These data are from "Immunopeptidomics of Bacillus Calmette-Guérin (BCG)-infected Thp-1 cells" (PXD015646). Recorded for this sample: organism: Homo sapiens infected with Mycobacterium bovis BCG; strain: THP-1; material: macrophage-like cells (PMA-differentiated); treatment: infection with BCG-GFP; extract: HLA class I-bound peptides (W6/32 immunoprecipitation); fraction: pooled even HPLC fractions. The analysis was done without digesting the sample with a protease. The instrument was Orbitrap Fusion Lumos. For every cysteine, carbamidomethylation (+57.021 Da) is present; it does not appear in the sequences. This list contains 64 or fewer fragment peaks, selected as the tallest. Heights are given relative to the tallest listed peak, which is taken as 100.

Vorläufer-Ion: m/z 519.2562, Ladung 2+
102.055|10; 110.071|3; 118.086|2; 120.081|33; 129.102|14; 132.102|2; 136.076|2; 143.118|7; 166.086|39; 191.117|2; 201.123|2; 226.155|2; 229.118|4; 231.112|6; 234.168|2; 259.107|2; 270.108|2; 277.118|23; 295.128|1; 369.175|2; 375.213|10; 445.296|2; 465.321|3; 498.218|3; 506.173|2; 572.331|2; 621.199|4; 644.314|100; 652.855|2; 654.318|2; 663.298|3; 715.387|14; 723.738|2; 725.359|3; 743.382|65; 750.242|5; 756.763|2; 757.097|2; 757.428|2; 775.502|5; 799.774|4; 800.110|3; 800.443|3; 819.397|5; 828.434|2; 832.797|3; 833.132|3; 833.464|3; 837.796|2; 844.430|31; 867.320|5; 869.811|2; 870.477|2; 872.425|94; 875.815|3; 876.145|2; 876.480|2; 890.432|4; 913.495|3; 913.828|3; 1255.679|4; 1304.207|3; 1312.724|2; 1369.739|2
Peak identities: 166.09 = y1 +F | 295.13 = y2 +E | 663.30 = y6 | 819.40 = y7 +R | 890.43 = y8 +A | 375.21 = b3 +FAR | 644.31 = b6 +PGD | 743.38 = b7 +V | 872.43 = b8 +E | 277.12 = y2-H2O | 191.12 = a2 | 715.39 = a7 | 844.43 = a8 | 201.12 = int VE-CO | 229.12 = int VE | 270.11 = int PGD | 369.18 = int PGDV | 498.22 = int PGDVE | 102.06 = imm. E | 120.08 = imm. F
Possible identities: {"FARPGDVEF": 0.99}
Theoretical neutral mass: 1036.4978 Da | Mass error: +0.1 ppm | Explained intensity: 78% | Backbone bonds with an ion: 6 of 8 | From protein: Cdc42-interacting protein 4 (TRIP10, Q15642) | Location: 276-284 | Precursor neutral mass: 1036.498 Da